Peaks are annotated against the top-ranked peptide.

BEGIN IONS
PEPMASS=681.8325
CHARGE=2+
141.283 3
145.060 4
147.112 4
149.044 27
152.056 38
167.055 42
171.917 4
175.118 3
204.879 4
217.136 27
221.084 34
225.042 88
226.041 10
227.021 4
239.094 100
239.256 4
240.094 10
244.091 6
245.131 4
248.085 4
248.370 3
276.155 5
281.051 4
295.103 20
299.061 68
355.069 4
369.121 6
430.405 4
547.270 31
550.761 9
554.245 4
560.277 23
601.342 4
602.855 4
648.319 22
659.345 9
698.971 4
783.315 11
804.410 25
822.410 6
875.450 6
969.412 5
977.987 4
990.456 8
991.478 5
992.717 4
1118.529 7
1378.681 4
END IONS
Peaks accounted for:
y1 +K	147.112
y5	547.270
y6 +T	648.319
y8 +GV	804.410
y9 +A	875.450
y10 +D	990.456
y11 +Q	1118.529
b2 +ML	245.131
y11-18^2	550.761
a2	217.136
Proposed sequence: MLQDAGVTPTSDK
Probability: 99%
Elemental formula: C56H95N15O22S; Precursor mass error: +0.6 ppm; Share of listed intensity explained: 20%; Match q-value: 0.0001; Protein's organism: Caenorhabditis elegans

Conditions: The origin of the sample is Caenorhabditis elegans. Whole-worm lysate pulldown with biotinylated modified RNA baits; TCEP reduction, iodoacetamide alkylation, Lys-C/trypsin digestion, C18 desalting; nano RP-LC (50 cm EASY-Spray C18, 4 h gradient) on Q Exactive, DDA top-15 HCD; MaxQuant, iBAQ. The digestion used trypsin. Recorded on Q Exactive. Fragments with a clear isotope pattern were recalculated as singly charged ions.